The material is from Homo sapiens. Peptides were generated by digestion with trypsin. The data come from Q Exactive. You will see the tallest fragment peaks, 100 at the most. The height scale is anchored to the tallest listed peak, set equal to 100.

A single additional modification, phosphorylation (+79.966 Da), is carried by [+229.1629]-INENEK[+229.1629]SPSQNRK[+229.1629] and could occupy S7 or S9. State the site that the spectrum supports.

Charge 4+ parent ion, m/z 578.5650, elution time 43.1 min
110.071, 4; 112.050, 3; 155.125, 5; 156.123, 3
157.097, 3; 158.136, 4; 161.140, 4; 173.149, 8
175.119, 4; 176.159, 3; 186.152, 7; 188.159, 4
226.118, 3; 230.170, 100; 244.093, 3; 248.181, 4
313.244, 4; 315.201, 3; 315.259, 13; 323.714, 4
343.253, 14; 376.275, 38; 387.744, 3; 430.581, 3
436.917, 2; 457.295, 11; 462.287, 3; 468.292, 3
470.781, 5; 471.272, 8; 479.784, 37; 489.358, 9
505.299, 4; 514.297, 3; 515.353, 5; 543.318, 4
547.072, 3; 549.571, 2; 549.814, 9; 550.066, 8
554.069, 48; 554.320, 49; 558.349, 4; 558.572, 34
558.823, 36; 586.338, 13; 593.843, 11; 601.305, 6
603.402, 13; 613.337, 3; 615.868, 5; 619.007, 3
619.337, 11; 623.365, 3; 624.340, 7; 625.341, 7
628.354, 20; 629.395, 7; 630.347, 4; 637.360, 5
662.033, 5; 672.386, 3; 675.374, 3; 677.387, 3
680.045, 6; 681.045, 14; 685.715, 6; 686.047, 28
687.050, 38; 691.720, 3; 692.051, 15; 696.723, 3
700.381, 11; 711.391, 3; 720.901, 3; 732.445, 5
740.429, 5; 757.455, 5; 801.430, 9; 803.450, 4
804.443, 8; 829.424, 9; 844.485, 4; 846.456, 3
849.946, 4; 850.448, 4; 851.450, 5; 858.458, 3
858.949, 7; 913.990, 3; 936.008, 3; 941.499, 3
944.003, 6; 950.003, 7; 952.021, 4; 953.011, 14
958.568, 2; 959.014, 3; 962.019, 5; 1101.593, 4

Placement on S7 fits y6²⁺ at 479.784 and y6 at 958.568; placement on S9 does not. Position of the modification: S7. Written out: [+229.1629]-INENEK[+229.1629]S[+79.9663]PSQNRK[+229.1629].

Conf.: near certain
Identified fragments: intact tag (230.170) | y3-NH3²⁺ (315.201) | a1 (315.259) | y3²⁺ (323.714) | b1 (343.253) | y1 (376.275) | y4²⁺ (387.744) | b2 (457.295) | y6-H2O²⁺ (470.781) | y6-NH3²⁺ (471.272) | y6²⁺ (479.784) | y7-H3PO4²⁺ (514.297) | y2-NH3 (515.353) | parent-H3PO4⁴⁺ (554.069) | parent-H3PO4⁴⁺+i (554.320) | a3 (558.349) | b3 (586.338) | b6²⁺ (593.843) | b7-H3PO4²⁺ (628.354) | y3-NH3 (629.395) | a4 (672.386) | b4 (700.381) | y4-NH3 (757.455) | a5 (801.430) | b5 (829.424) | y5-NH3 (844.485) | y12-H3PO4²⁺ (936.008) | y6 (958.568)